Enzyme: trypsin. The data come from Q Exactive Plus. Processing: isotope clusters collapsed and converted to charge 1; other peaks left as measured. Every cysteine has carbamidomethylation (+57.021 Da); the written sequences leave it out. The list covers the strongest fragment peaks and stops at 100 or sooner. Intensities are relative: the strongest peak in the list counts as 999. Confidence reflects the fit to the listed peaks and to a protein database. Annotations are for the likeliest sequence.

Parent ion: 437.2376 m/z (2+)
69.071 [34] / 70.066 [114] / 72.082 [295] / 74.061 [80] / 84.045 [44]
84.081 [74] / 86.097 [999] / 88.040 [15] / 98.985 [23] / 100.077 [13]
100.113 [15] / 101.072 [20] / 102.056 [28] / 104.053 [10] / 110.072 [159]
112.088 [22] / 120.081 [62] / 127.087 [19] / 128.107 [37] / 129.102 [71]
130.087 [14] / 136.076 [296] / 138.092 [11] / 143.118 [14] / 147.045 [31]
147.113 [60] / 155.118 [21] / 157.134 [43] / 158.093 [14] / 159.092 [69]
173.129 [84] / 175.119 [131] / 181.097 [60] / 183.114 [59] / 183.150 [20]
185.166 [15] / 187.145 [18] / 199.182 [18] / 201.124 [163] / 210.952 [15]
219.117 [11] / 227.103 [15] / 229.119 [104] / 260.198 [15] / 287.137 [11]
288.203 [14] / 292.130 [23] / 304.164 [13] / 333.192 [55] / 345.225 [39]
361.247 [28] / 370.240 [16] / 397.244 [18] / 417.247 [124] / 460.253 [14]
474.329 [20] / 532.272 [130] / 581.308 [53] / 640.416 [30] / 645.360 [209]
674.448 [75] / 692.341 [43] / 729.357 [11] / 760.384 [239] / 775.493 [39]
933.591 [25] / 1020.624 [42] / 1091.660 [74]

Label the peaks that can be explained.
175.119 = y1 | 304.164 = y2 | 417.247 = y3 | 532.272 = y4 | 645.360 = y5 | 760.384 = y6 | 229.119 = b2 | 158.093 = y1-NH3 | 287.137 = y2-NH3 | 201.124 = a2 | 84.045 = E-H2O immonium | 86.097 = L/I immonium | 88.040 = D immonium | 102.056 = E immonium | 112.088 = R-NH3 immonium

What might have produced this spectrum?
IDIDIER (firm, 99%)

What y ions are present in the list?
y1, y2, y3, y4, y5 and y6.

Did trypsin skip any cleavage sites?
None.